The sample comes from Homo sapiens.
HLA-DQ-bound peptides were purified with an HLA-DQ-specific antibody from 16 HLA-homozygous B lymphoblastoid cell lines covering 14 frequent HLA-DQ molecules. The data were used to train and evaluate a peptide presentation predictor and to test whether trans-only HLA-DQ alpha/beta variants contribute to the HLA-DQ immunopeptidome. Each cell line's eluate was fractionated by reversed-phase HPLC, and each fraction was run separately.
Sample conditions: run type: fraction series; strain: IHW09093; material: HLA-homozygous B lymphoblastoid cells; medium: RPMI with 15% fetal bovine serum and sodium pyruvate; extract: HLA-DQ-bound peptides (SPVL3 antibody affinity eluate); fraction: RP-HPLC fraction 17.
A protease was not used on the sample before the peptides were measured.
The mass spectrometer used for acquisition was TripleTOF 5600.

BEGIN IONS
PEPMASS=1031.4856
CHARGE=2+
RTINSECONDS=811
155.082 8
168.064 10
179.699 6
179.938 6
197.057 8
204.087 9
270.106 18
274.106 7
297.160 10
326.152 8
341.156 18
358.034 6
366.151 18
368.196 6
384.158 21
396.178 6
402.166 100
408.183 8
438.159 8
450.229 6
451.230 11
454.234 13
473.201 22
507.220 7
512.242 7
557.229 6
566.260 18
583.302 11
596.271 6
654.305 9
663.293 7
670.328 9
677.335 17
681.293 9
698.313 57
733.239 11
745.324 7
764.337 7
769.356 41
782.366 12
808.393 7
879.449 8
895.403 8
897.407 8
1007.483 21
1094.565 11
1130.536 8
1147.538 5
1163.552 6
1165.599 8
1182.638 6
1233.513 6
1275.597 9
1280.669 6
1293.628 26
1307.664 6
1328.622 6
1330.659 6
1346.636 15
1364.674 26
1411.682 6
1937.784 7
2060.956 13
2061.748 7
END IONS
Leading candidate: GPSPGEGISPQSAQAPQAPGDN - highly likely
PTMs: none | Intensity explained: 63% | Protein: Major vault protein (MVP, Q14764) | Protein's organism: Homo sapiens
Ion assignments:
402.166 y4
473.201 y5
698.313 y7
769.356 y8
897.407 y9
155.082 b2
396.178 b5
782.366 b9
879.449 b10
1007.483 b11
1293.628 b14
1364.674 b15
384.158 y4-H2O
681.293 y7-NH3
507.220 b6-H2O
677.335 b8-H2O
764.337 b9-H2O
1147.538 b13-H2O
1275.597 b14-H2O
1346.636 b15-H2O
368.196 a5
270.106 internal-PGD
297.160 internal-QAP
451.230 internal-PQAPG
454.234 internal-PGEGI
512.242 internal-PQSAQ
566.260 internal-PQAPGD